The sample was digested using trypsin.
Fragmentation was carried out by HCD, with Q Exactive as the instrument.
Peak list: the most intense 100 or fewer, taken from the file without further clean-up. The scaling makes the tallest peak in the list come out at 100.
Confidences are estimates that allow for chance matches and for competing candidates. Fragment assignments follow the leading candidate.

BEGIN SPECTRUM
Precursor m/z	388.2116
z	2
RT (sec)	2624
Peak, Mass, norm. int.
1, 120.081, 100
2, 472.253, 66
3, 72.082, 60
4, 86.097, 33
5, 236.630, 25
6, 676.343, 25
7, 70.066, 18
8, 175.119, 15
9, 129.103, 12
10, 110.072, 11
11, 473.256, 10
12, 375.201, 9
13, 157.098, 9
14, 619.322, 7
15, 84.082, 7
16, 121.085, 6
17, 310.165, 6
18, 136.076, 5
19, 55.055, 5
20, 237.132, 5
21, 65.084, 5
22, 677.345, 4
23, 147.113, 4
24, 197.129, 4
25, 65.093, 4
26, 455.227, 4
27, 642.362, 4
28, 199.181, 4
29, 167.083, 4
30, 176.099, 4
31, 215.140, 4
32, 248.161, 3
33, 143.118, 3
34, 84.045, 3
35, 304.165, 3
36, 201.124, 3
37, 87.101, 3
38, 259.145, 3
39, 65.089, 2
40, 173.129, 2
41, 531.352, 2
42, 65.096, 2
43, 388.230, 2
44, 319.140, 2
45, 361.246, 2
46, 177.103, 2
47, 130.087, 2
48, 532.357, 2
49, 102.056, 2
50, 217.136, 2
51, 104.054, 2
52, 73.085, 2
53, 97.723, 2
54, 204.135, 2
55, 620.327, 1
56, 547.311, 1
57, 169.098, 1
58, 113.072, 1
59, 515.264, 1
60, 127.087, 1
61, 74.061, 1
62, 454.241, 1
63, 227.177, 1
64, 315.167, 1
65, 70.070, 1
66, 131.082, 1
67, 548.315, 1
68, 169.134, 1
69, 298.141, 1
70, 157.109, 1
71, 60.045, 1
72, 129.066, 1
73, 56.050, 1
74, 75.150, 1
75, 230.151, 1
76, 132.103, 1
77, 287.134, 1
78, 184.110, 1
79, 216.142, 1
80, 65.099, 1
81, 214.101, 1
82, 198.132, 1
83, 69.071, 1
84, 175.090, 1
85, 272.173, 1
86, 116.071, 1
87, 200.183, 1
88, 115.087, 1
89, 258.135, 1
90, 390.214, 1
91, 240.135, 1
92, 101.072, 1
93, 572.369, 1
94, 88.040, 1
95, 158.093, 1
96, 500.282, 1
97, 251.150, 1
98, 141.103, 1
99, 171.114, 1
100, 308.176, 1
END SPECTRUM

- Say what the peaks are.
  175.12 = y1 +R, 375.20 = y3 +AE, 236.63 = y4(2+) +P, 619.32 = y5 +F, 310.17 = y5(2+), 676.34 = y6 +G, 157.10 = b2 +VG, 304.17 = b3 +F, 472.25 = b5 +PA, 157.11 = y1-18, 158.09 = y1-17, 287.13 = y2-17, 454.24 = y4-18, 455.23 = y4-17, 129.10 = a2, 141.10 = PA-28 internal, 169.10 = PA internal, 298.14 = PAE internal, 70.07 = imm(P), 72.08 = imm(V), 84.05 = imm(E-18), 102.06 = imm(E), 120.08 = imm(F), 73.09 = imm(V)+i, 121.09 = imm(F)+i, 237.13 = y4(2+)+i, 473.26 = b5+i, 620.33 = y5+i, 677.35 = y6+i

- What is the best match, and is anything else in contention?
  VGFPAER (firm, 99%)

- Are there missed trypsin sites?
  None present.

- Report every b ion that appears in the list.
  b2, b3 and b5.

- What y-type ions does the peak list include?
  y1, y3, y4, y5 and y6.

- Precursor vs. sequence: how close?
  Error +8.0 ppm vs. calculated m/z 388.2085.